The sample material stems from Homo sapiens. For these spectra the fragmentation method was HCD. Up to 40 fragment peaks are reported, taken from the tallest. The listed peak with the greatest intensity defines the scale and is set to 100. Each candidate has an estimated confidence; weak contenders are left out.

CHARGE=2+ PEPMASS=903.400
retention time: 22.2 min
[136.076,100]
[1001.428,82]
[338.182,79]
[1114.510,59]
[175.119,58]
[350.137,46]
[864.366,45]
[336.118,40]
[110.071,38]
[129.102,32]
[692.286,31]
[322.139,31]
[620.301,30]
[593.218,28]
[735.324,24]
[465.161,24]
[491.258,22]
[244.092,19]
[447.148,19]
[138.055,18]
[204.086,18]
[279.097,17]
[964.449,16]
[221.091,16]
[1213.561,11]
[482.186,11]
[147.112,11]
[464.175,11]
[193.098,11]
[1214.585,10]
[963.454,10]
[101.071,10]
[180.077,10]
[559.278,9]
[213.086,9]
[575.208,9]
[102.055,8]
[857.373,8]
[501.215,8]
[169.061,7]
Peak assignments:
ion	m/z
y1 +R	175.119
y4 +TTN	491.258
y5 +E	620.301
y6 +D	735.324
y7 +E	864.366
y8 +H	1001.428
y8 2+	501.215
y9 +L	1114.510
b3 +[Acetyl]-SGY	350.137
b4 +D	465.161
b5 +Q	593.218
b6 +V	692.286
b2-H2O	169.061
b4-H2O	447.148
b5-H2O	575.208
a1	102.055
a3	322.139
GY-CO internal	193.098
GY internal	221.091
DQ internal	244.092
YD internal	279.097
GYD internal	336.118
GYDQ internal	464.175
immonium Q	101.071
immonium H	110.071
immonium Y	136.076
Top candidate: [Acetyl]-SGYDQVLHEDETTNR
Probability correct: 99%
Calculated monoisotopic mass: 1804.7864 Da
Share of listed intensity explained: 76%
Bonds covered: 10 of 14
Source protein: Guanine nucleotide-binding protein G(o) subunit alpha (GNAO1, P09471)
Location: 229-243
Observed mass: 1804.785 Da
Stretches of unproven order: S1-Y3, T12-N14